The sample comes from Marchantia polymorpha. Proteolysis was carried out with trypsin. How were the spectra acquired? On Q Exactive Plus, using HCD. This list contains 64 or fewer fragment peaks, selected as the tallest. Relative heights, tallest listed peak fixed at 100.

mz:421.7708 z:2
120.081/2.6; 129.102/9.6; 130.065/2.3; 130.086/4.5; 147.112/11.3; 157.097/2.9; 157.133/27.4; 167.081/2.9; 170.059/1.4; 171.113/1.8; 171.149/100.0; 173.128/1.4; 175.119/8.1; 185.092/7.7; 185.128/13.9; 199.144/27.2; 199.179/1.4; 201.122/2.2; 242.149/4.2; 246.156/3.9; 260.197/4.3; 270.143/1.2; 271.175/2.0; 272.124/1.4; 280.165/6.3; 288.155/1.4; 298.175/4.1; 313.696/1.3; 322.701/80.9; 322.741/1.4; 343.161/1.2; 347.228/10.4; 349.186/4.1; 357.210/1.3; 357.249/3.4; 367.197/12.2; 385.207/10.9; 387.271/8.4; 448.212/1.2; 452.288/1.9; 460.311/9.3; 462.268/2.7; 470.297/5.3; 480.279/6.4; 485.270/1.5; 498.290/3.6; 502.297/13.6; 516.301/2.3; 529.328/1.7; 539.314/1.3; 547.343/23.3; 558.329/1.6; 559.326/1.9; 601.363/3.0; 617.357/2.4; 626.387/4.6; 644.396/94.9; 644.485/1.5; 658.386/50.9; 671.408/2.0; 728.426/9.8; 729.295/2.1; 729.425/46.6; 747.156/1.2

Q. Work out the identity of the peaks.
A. 147.112 -> y1+, 260.197 -> y2+, 347.228 -> y3+, 460.311 -> y4+, 547.343 -> y5+, 644.396 -> y6+, 322.701 -> y6++, 199.144 -> b2+, 129.102 -> y1-H2O+, 130.086 -> y1-NH3+, 529.328 -> y5-H2O+, 626.387 -> y6-H2O+, 313.696 -> y6-H2O++, 171.149 -> a2+, 157.097 -> int. PS-CO, 167.081 -> int. PS-H2O, 173.128 -> int. SL-CO, 185.092 -> int. PS, 201.122 -> int. SL, 270.143 -> int. SLS-H2O, 280.165 -> int. PSL-H2O, 288.155 -> int. SLS, 298.175 -> int. PSL, 385.207 -> int. PSLS, 498.290 -> int. PSLSL

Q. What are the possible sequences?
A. VVPSLSLK
Est. probability: 99%
Other contenders: n/a
Looks chimeric with: IAGVDVLR, charge 2, m/z 421.76; its peaks: 175.119 -> y1+, 185.128 -> b2+, 242.149 -> b3+, 387.271 -> y3+, 502.297 -> y4+, 601.363 -> y5+, 658.386 -> y6+, 729.425 -> y7+